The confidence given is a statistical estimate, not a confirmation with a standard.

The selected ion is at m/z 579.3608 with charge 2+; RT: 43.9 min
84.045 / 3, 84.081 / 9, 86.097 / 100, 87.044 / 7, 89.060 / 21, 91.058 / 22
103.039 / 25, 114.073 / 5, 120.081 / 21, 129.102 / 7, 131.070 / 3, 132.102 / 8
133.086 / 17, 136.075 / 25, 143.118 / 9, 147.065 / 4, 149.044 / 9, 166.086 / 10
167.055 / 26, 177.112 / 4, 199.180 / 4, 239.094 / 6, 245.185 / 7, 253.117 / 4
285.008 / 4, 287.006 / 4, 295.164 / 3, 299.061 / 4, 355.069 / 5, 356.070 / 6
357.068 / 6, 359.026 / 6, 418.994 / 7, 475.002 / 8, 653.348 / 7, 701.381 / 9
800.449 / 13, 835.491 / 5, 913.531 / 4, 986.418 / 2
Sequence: KTAVETAVLLL [high]
Mods: none; Theoretical neutral mass: 1156.7067 Da; Mass error: +0.3 ppm; Bonds covered: 4 of 10; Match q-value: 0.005; Source protein: T-complex protein 1 subunit gamma (CCT3, P49368); Organism: Homo sapiens; Neutral mass: 1156.707 Da
Marked peaks: 84.045: immonium E-18 | 84.081: immonium K-17 | 86.097: immonium L/I | 132.102: y1 | 245.185: y2 | 701.381: b7 | 800.449: b8 | 913.531: b9

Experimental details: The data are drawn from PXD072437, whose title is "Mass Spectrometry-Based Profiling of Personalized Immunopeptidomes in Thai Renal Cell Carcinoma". Material from Homo sapiens was analysed. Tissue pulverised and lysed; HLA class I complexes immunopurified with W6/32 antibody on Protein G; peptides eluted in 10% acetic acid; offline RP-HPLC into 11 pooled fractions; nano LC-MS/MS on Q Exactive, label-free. The sample: material: kidney tumour tissue; clinical group: renal cell carcinoma; extract: HLA class I immunopeptides (W6/32 immunoprecipitation); fraction: 8. No enzymatic digestion preceded the measurement of these peptides. Tandem mass spectra were obtained on Q Exactive HF.